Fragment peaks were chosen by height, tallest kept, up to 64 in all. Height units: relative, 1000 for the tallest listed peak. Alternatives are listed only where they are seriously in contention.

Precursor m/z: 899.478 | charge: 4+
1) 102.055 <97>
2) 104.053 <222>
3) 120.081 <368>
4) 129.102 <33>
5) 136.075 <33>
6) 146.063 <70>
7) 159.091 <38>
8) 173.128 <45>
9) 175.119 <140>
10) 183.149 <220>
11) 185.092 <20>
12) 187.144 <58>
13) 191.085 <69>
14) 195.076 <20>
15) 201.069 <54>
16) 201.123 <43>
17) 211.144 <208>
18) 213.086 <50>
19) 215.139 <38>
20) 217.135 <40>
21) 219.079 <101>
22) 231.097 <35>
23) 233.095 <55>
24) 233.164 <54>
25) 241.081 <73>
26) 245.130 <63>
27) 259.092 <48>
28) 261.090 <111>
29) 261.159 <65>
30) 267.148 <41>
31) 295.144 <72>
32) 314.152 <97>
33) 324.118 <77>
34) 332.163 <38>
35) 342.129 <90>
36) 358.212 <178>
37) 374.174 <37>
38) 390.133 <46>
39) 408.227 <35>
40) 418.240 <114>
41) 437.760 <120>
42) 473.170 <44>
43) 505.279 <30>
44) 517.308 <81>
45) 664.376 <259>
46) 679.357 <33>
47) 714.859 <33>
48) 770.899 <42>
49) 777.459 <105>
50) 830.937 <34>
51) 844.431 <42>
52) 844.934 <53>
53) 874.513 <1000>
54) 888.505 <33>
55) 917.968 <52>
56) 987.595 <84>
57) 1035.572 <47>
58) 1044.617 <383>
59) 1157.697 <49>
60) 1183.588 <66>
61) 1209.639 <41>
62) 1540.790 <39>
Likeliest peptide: MSLSSFFLNRPFIFFIMEETIGIPLFVGSVR [almost certain]
Modifications: none
Molecular formula: C172H260N38O42S2
Calculated monoisotopic mass: 3593.8819 Da
Intensity explained: 89%
Cleavages seen: 15 of 30
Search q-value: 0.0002
Species: Rattus norvegicus
Stretches of unproven order: M1-S2, S4-R10, P11-I13, I16-T20, G28-V30
What each peak is:
102.055 E immonium
104.053 M immonium
120.081 F immonium
173.128 internal SL-CO
175.119 y(1)
183.149 internal IP-CO
187.144 internal TI-CO
191.085 a(2)
201.069 b(2)-H2O
201.123 internal SL
211.144 internal IP
213.086 internal ET-H2O
215.139 internal TI
217.135 internal PF-CO
219.079 b(2)
231.097 internal ET
233.095 internal ME-CO
233.164 internal FL-CO
241.081 internal EE-H2O
245.130 internal PF
259.092 internal EE
261.090 internal ME
261.159 internal FL
267.148 internal FF-CO
295.144 internal FF
314.152 b(3)-H2O
332.163 b(3)
358.212 internal PFI
374.174 internal IME
390.133 internal MEE
408.227 internal FFL
418.240 y(4)
437.760 y(8)^2+
505.279 internal PFIF
517.308 y(5)
664.376 y(6)
770.899 b(13)^2+
777.459 y(7)
844.431 b(14)^2+
844.934 b(14)^2+ M+1
874.513 y(8)
917.968 b(15)^2+
987.595 y(9)
1044.617 y(10)
1157.697 y(11)
1183.588 b(10)
1540.790 b(13)

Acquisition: Source organism: Rattus norvegicus. The proteins were cleaved with trypsin.